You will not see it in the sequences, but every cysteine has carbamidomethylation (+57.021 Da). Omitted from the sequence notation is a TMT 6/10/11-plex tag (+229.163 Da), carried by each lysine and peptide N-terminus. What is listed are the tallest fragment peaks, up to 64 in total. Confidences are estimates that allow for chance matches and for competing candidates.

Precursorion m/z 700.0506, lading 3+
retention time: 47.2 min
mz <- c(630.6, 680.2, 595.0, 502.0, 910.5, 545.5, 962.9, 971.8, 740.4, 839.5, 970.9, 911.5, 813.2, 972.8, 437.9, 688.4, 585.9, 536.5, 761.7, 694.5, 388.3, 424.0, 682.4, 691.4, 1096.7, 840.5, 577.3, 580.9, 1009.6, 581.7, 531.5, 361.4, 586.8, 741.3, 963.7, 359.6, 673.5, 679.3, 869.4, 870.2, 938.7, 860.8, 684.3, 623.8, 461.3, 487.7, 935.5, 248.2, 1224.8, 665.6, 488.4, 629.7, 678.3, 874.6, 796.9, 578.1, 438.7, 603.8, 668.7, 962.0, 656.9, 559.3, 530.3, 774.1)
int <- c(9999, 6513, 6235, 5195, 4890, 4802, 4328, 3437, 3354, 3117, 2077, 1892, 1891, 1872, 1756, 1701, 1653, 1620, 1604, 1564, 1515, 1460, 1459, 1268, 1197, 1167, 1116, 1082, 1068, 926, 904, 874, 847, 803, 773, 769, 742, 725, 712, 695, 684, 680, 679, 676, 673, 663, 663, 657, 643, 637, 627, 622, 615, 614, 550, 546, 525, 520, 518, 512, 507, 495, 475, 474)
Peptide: KMGVQSVAVYSEADR
Match probability: 0.99
Chemical formula: C85[13C]8H154N22[15N]2O28S
Error: +0.3 ppm
Intensity explained: 64%
Backbone bonds with an ion: 10 of 14
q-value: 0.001
Source protein: Methylcrotonoyl-CoA carboxylase subunit alpha, mitochondrial (Mccc1, Q99MR8)
Order not shown by the fragments: K1-G3, S11-E12, A13-D14
Fragment ions: y(3) 361.4, b(3)++ 388.3, b(4)++ 437.9, b(5)++ 502.0, b(6)++ 545.5, y(5) 577.3, y(5) iso1 578.1, b(7)-H2O++ 585.9, b(7)++ 595.0, b(8)++ 630.6, b(9)++ 680.2, precursor-H2O+++ 694.5, y(6) 740.4, y(6) iso1 741.3, b(10)++ 761.7, y(7) 839.5, y(7) iso1 840.5, b(4) 874.6, y(8) 910.5, y(8) iso1 911.5, b(14)++ 962.9, y(9) 1009.6, y(10) 1096.7, y(11) 1224.8

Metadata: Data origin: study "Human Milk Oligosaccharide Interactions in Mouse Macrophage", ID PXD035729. This sample is of Mus musculus origin. The sample: strain: RAW 264.7; material: macrophage cells; extract: streptavidin enrichment of probe-crosslinked proteins. Digestion protease: trypsin. Precursor fragmentation: CID. Low-resolution MS/MS; allow 0.5 m/z on fragment masses.